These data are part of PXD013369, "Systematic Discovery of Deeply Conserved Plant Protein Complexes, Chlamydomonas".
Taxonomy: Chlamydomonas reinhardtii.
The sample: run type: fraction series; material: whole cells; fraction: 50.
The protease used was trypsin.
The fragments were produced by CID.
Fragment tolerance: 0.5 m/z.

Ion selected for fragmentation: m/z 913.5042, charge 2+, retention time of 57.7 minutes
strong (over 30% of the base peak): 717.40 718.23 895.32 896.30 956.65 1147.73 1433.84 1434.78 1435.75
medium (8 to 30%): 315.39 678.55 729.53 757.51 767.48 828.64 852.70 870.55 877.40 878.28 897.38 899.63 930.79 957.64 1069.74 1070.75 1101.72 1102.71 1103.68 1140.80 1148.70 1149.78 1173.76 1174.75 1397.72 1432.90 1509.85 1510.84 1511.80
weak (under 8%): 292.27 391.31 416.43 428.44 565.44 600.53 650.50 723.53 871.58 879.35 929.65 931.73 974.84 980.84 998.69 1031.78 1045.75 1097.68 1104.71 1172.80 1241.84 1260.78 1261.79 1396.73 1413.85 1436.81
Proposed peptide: LADLGDTAIGAVEALQLR, 99%
Elemental formula: C79H136N22O27; Monoisotopic mass: 1824.9945 Da; Precursor error: -0.4 ppm; Matched intensity: 21%; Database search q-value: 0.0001; Protein: Uncharacterized protein (CHLRE_16g668700v5, A0A2K3CUE0); Species: Chlamydomonas reinhardtii
Peak annotations:
- 416.43: y3
- 600.53: y5
- 729.53: y6
- 828.64: y7
- 899.63: y8
- 956.65: y9
- 1069.74: y10
- 1140.80: y11
- 1241.84: y12
- 1413.85: y14
- 757.51: b8
- 870.55: b9
- 998.69: b11
- 1097.68: b12
- 1396.73: y14-NH3
- 1509.85: y15-NH3
- 871.58: b9 isotope
- 957.64: y9 isotope
- 1070.75: y10 isotope